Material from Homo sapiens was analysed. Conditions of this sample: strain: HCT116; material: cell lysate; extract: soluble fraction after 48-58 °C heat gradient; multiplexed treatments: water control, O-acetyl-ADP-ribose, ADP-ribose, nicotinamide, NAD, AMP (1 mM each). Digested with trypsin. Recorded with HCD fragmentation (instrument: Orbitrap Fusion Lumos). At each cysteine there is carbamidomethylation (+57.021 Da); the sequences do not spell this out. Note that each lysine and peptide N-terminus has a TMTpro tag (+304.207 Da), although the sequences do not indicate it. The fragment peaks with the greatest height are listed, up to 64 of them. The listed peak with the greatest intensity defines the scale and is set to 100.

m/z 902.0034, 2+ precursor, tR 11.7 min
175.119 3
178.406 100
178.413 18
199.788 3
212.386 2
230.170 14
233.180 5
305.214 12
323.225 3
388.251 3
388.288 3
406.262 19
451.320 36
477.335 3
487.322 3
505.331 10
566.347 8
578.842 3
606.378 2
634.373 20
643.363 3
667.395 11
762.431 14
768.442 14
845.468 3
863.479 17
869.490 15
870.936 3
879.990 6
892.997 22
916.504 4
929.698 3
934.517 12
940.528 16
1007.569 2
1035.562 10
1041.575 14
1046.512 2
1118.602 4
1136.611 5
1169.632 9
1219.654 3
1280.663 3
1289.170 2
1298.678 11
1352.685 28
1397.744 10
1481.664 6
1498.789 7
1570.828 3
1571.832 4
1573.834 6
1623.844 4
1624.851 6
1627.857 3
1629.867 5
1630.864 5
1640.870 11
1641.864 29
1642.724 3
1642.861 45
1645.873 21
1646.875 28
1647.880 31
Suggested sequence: TVEQTATTTN[Deamidated]K
Match probability: 99%
Formula: C64[13C]14H133N15[15N]4O28 | Share of listed intensity explained: 46% | Organism: Homo sapiens | Neutral mass: 1801.992 Da | Residues whose order the peaks leave open: none
Explained peaks:
- 451.320: y1
- 566.347: y2
- 667.395: y3
- 768.442: y4
- 869.490: y5
- 940.528: y6
- 1041.575: y7
- 1169.632: y8
- 1298.678: y9
- 1397.744: y10
- 406.262: b1
- 505.331: b2
- 634.373: b3
- 762.431: b4
- 863.479: b5
- 934.517: b6
- 1035.562: b7
- 1136.611: b8
- 1352.685: b10
- 1280.663: y9-H2O
- 487.322: b2-H2O
- 845.468: b5-H2O
- 916.504: b6-H2O
- 1118.602: b8-H2O
- 1219.654: b9-H2O
- 477.335: a2
- 606.378: a3
- 1007.569: a7
- 892.997: precursor-H2O^2+
- 305.214: cleaved tag